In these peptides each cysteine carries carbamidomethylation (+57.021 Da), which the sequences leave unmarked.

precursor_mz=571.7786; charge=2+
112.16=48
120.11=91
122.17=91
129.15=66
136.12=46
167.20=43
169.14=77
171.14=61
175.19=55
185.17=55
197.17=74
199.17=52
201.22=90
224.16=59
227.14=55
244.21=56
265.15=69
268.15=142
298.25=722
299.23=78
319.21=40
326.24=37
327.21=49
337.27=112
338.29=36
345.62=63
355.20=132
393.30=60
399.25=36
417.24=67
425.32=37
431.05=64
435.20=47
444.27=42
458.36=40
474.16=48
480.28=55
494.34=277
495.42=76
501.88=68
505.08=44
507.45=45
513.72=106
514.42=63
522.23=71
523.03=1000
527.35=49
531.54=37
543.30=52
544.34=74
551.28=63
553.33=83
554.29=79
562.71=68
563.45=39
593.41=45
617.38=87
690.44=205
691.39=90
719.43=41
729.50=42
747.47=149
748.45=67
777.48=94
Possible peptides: not identified

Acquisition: Biological source: Homo sapiens. Sample conditions: material: formalin-fixed paraffin-embedded brain tissue; clinical group: normal brain. Data acquired on Orbitrap Fusion Lumos. Low-resolution MS/MS; allow 0.5 m/z on fragment masses.